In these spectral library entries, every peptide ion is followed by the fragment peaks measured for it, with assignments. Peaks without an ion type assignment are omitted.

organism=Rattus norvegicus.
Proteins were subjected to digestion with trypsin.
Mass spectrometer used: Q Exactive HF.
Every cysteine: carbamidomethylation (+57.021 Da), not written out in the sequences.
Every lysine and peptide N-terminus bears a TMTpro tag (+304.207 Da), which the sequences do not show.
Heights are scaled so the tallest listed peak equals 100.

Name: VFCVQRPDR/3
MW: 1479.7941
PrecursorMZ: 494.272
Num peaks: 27
112.087 9 R-17 immonium
120.081 25 F immonium
157.108 2 y1-18
158.092 4 y1-17
175.119 64 y1
273.119 3 y2-17
305.215 8 intact tag
369.188 4 y3-18
370.172 6 y3-17
376.287 5 a1
387.199 24 y3
404.283 25 b1
407.174 3 int(FCV)
497.247 3 int(QRPD)
526.273 7 y4-17
551.351 24 b2
653.848 12 b8^2+
683.387 4 a3
711.382 18 b3
753.400 14 y6-17
810.450 5 b4
913.430 20 y7-17
930.461 3 y7
1059.514 4 y8-18
1060.499 51 y8-17
1077.525 10 y8
1480.800 100 precursor
Match probability: 0.99

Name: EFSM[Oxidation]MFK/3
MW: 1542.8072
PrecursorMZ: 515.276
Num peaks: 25
120.081 72 F immonium
217.064 3 int(SM[Oxidation]-18)
235.074 3 int(SM[Oxidation])
279.083 1 int(M[Oxidation]M)
299.697 3 y2^2+
305.214 12 intact tag
406.261 4 a1
434.257 49 b1
451.320 84 y1
553.330 9 a2
563.315 3 b2-18
580.378 1 y2-18
581.325 37 b2
598.388 61 y2
640.362 7 a3
650.346 100 b3-18
668.357 47 b3
729.429 24 y3
751.394 19 b4-64
797.382 8 b4-18
812.465 2 y4-64
815.392 38 b4
882.434 4 b5-64
918.437 3 a5
946.433 5 b5
Match probability: 0.99

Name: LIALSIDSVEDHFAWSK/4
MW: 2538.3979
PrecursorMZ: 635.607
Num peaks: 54
110.071 16 H immonium
120.081 6 F immonium
159.092 16 W immonium
173.128 18 int(LS-28)
183.113 5 int(LS-18)
201.123 8 int(LS)
225.098 2 int(DH-28)
229.118 3 int(ID)
253.093 4 int(DH)
257.140 2 int(HF-28)
285.135 4 int(HF)
305.214 6 intact tag
316.150 6 int(SID)
364.125 2 int(EDH-18)
382.135 5 int(EDH)
390.303 6 a1
400.161 3 int(DHF)
418.298 30 b1
451.320 24 y1
471.198 2 int(DHFA)
503.387 2 a2
529.204 3 int(EDHF)
531.382 49 b2
538.352 44 y2
574.424 3 a3
602.419 100 b3
687.511 2 a4
707.404 3 y3-17
715.503 35 b4
724.431 34 y3
784.525 42 b5-18
795.468 40 y4
802.535 29 b5
897.608 2 b6-18
942.536 24 y5
1079.594 13 y6
1099.668 3 b8-18
1194.621 6 y7
1305.652 2 y8-18
1323.665 8 y8
1422.733 6 y9
1460.818 3 b11
1491.756 3 y10-18
1509.765 16 y10
1569.880 4 a12
1597.875 6 b12
1606.779 8 y11-18
1624.791 33 y11
1716.949 3 a13
1737.875 7 y12
1744.943 5 b13
1806.896 4 y13-18
1815.980 6 b14
1824.907 11 y13
Match probability: 0.99

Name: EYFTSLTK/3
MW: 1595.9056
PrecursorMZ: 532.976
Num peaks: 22
120.081 100 F immonium
136.076 16 Y immonium
173.128 11 int(SL-28)
201.123 3 int(SL)
305.214 23 intact tag
406.262 4 a1
434.256 46 b1
451.319 68 y1
552.367 75 y2
569.325 11 a2
597.320 97 b2
647.441 6 y3-18
665.451 11 y3
716.393 15 a3
734.474 5 y4-18
744.388 40 b3
752.483 11 y4
827.426 24 b4-18
845.435 16 b4
904.470 4 a5
914.457 29 b5-18
932.466 12 b5
Match probability: 0.99

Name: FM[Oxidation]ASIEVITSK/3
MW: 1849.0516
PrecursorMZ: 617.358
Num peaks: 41
120.081 47 F immonium
173.128 4 int(SI-28)
183.113 4 int(SI-18)
187.144 3 int(IT-28)
197.129 3 int(IT-18)
201.123 8 int(SI)
215.139 7 int(IT)
229.118 4 int(EV)
243.134 9 int(IE)
305.215 15 intact tag
330.166 3 int(SIE)
424.288 4 a1
451.320 60 y1
452.283 18 b1
535.320 3 b2-64
538.352 64 y2
599.318 40 b2
606.358 4 b3-64
621.390 4 y3-18
639.400 92 y3
642.361 3 a3
670.356 38 b3
693.389 11 b4-64
729.393 8 a4
734.475 3 y4-18
739.377 100 b4-18
752.484 31 y4
757.387 79 b4
806.471 7 b5-64
842.478 9 a5
851.552 8 y5
852.461 27 b5-18
870.472 29 b5
935.516 23 b6-64
971.517 4 a6
980.596 4 y6
981.503 3 b6-18
999.514 81 b6
1034.585 7 b7-64
1070.590 3 a7
1098.583 20 b7
Match probability: 0.99

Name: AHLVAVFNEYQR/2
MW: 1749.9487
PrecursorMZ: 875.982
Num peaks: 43
110.071 4 H immonium
136.076 1 Y immonium
158.092 1 y1-17
175.119 8 y1
223.155 2 int(HL-28)
251.150 2 int(HL)
286.151 2 y2-17
303.177 1 y2
305.214 5 intact tag
348.256 7 a1
376.251 21 b1
391.161 1 int(FNE)
421.256 1 int(HLVA)
449.214 2 y3-17
466.240 7 y3
485.315 6 a2
513.310 20 b2
595.284 2 y4
598.399 5 a3
626.394 16 b3
692.300 3 y5-17
697.468 2 a4
709.326 3 y5
725.463 14 b4
796.500 17 b5
839.368 1 y6-17
856.394 9 y6
867.573 2 a6
895.568 9 b6
955.463 3 y7
956.466 4 y7 isotope
1009.473 1 y8-17
1026.500 22 y8
1042.636 3 b7
1108.546 1 y9-17
1125.569 28 y9
1156.680 3 b8
1238.652 20 y10
1257.727 1 a9
1285.722 7 b9
1358.686 2 y11-17
1375.712 26 y11
1750.953 100 precursor
Match probability: 0.99